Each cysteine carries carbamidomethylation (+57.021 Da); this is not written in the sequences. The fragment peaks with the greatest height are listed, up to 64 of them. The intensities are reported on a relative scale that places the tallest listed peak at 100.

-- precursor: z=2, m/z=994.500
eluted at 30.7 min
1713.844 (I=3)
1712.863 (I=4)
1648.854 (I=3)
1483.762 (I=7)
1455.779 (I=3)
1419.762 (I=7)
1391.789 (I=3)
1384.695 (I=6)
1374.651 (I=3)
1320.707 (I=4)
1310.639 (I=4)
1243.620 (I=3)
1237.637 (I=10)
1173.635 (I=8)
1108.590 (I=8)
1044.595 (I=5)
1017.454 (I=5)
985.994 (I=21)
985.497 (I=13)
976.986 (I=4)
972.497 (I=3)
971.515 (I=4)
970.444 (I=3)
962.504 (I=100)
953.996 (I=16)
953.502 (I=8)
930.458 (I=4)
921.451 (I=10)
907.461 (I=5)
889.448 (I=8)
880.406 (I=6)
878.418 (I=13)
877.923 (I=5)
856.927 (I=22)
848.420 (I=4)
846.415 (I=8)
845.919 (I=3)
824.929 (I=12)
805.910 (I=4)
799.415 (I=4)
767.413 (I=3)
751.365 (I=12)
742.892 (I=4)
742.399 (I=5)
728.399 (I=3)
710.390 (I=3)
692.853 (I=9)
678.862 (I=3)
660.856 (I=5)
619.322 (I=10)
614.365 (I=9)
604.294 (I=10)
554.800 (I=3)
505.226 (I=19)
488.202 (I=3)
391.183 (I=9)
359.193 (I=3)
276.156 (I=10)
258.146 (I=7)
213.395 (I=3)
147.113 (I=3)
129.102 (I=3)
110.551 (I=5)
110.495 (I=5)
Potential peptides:
  GTTVVRPM(ox)LHEFVNDEK (very strong, 99%)
Molecular formula: C86H138N24O28S | Theoretical neutral mass: 1986.9833 Da | Bonds covered: 10 of 16 | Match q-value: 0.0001 | Residues the ladder does not order: G1-V4, V5-R6, P7-L9
Fragment matches:
mz,ion
147.113,y1
276.156,y2
391.183,y3
505.226,y4
604.294,y5
751.365,y6
880.406,y7
1017.454,y8
1374.651,y11
359.193,b4
614.365,b6
1108.590,b10
554.800,b10 2+
1237.637,b11
619.322,b11 2+
1384.695,b12
692.853,b12 2+
1483.762,b13
742.399,b13 2+
799.415,b14 2+
1712.863,b15
856.927,b15 2+
921.451,b16 2+
129.102,y1-H2O
258.146,y2-H2O
488.202,y4-NH3
1310.639,y11-CH4SO
1044.595,b10-CH4SO
1173.635,b11-CH4SO
1320.707,b12-CH4SO
1648.854,b15-CH4SO
848.420,b15-NH3 2+
1455.779,a13
962.504,prec-CH4SO 2+
985.497,prec-H2O 2+
985.994,prec-NH3 2+

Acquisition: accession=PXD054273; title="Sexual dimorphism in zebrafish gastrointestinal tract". The material is from Danio rerio. Recorded for this sample: material: gastrointestinal tract. Peptides were generated by digestion with trypsin. Recorded with HCD fragmentation (instrument: Q Exactive HF).